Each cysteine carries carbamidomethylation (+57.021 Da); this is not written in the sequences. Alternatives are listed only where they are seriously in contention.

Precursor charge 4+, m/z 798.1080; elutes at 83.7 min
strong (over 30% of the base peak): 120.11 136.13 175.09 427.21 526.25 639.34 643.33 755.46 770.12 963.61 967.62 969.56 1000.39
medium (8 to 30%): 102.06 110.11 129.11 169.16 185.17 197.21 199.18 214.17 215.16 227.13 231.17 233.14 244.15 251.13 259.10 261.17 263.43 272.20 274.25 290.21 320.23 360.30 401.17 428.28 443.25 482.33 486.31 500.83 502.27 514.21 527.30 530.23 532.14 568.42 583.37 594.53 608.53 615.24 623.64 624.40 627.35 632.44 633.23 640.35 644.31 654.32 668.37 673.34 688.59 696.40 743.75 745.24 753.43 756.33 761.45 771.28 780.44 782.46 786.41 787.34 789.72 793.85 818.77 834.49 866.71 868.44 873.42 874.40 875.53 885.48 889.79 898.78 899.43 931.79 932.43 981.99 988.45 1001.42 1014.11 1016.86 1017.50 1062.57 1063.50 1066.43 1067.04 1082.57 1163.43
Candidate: YDNHLLEDYTEEEFKQM(+15.99)DSFIVHDR
Conf.: 99%
Calculated monoisotopic mass: 3188.4033 Da; Error: -0.1 ppm; Intensity explained: 46%; Backbone bonds with an ion: 17 of 24; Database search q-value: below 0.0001; Observed mass: 3188.403 Da
Peak assignments: 110.11 imm. H, 120.11 imm. F, 136.13 imm. Y, 175.09 y1, 251.13 a2, 290.21 y2, 427.21 y3, 428.28 y3 13C, 443.25 b7^2, 500.83 b8^2, 526.25 y4, 527.30 y4 13C, 530.23 b4, 568.42 y9^2, 615.24 a5, 639.34 y5, 640.35 y5 13C, 643.33 b5, 644.31 b5 13C, 770.12 y12^2, 786.41 y6, 787.34 y6 13C, 834.49 y13^2, 873.42 y7, 874.40 y7 13C, 885.48 b7, 963.61 y15^2, 967.62 b23^3, 988.45 y8, 1000.39 b8, 1001.42 b8 13C, 1014.11 y16^2, 1163.43 b9

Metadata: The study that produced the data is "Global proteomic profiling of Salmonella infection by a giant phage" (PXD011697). Organism of origin: Salmonella phage SPN3US. Recorded for this sample: material: cells; medium: M9CA medium with glucose. The proteins underwent trypsin digestion. Instrument = Orbitrap Fusion Lumos. MS2 resolution: low (0.5 m/z tolerance).